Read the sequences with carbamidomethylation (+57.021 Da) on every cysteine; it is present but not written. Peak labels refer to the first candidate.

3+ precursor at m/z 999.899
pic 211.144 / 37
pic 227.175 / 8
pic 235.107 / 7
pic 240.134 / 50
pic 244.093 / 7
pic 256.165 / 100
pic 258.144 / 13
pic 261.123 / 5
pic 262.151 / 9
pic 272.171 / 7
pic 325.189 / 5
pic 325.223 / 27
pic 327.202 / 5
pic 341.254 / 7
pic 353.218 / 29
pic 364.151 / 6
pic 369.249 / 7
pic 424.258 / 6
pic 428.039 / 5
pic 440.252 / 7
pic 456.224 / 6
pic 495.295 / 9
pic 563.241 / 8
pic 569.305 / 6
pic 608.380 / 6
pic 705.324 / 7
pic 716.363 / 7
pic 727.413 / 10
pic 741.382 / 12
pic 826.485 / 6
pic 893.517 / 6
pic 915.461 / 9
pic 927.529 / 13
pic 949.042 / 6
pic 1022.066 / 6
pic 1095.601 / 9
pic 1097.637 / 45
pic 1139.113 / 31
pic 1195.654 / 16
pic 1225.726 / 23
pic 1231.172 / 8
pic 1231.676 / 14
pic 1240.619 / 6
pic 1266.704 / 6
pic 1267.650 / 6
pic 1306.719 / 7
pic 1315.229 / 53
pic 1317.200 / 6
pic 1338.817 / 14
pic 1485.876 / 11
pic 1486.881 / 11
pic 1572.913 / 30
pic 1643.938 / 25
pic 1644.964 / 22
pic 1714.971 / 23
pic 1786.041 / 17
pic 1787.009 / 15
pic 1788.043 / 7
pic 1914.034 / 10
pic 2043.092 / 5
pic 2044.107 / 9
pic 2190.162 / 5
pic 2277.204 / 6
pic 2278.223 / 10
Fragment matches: 211.14 -> int. LP | 227.18 -> int. IL | 235.11 -> int. SF | 240.13 -> int. PAA | 256.17 -> b3 | 341.25 -> a4 | 353.22 -> int. LPAA | 364.15 -> int. SFE | 369.25 -> b4 | 440.25 -> int. PAAIS | 608.38 -> b7 | 727.41 -> y5 | 826.49 -> y6 | 893.52 -> y16^2 | 927.53 -> y7 | 949.04 -> y17-NH3^2 | 1022.07 -> y18^2 | 1095.60 -> y19^2 | 1097.64 -> y9 | 1139.11 -> y20^2 | 1195.65 -> y21^2 | 1225.73 -> y10 | 1231.17 -> y22^2 | 1231.68 -> y22^2 M+1 | 1266.70 -> y23^2 | 1306.72 -> y24-NH3^2 | 1315.23 -> y24^2 | 1338.82 -> y11 | 1485.88 -> y12 | 1486.88 -> y12 M+1 | 1572.91 -> y13 | 1643.94 -> y14 | 1714.97 -> y15 | 1786.04 -> y16 | 2043.09 -> y18 | 2044.11 -> y18 M+1 | 2190.16 -> y19 | 2277.20 -> y20 | 2278.22 -> y20 M+1
Assignment: AAILPAAISFEQAAASFLKGLTVYYLLR
Est. probability: 99%
Calculated monoisotopic mass: 2996.6739 Da | Matched intensity: 75% | Protein match: Quinone oxidoreductase 1 (qorA, P28304) | Location: 106-133 | Species: Escherichia coli

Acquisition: The biological source of the sample is Escherichia coli. The digesting enzyme was trypsin. Fragmentation: HCD; instrument: Q Exactive.